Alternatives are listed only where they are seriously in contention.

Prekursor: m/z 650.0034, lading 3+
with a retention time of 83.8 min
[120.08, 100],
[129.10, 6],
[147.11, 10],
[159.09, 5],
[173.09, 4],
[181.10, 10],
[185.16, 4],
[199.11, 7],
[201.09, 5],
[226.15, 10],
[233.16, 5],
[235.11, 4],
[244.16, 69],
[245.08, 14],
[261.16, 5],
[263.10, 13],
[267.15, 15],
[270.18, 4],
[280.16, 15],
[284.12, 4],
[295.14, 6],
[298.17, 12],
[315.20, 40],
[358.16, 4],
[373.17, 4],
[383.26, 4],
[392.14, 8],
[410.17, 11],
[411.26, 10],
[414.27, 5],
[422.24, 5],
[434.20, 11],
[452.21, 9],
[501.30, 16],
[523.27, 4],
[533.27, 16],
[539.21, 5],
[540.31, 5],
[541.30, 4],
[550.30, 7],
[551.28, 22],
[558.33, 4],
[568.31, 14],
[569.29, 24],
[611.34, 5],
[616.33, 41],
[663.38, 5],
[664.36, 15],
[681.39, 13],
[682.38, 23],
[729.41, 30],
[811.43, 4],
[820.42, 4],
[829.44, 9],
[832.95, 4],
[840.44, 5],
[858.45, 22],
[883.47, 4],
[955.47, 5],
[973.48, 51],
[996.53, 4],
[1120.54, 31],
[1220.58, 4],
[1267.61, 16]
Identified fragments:
mz,ion
147.11,y1+
244.16,y2+
315.20,y3+
414.27,y4+
501.30,y5+
616.33,y6+
729.41,y7+
858.45,y8+
973.48,y9+
1120.54,y10+
1267.61,y11+
568.31,b6+
681.39,b7+
129.10,y1-H2O+
226.15,y2-H2O+
298.17,y3-NH3+
840.44,y8-H2O+
955.47,y9-H2O+
452.21,b5-NH3+
550.30,b6-H2O+
551.28,b6-NH3+
663.38,b7-H2O+
664.36,b7-NH3+
811.43,b8-NH3+
540.31,a6+
181.10,internal PT-H2O
199.11,internal PT
233.16,internal IF-CO
235.11,internal FD-CO
245.08,internal DE
261.16,internal IF
263.10,internal FD
267.15,internal FF-CO
295.14,internal FF
358.16,internal DEI
373.17,internal DSVA
392.14,internal FDE
410.17,internal FFD
411.26,internal PTVI
539.21,internal FFDE
558.33,internal PTVIF
120.08,immonium F
Sequence: QAAPTVIFFDEIDSVAPK - very strong, 99%
Modified residues: none; Elemental formula: C90H138N20O28; Monoisotopic mass: 1946.9989 Da; Matched intensity: 81%; Measured neutral mass: 1946.988 Da

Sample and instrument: Sample source (organism): Methanococcus maripaludis. The sample: material: Strep-Tactin affinity-purified protein complexes. Proteins were proteolysed with trypsin. Spectrometer: Orbitrap Fusion Lumos.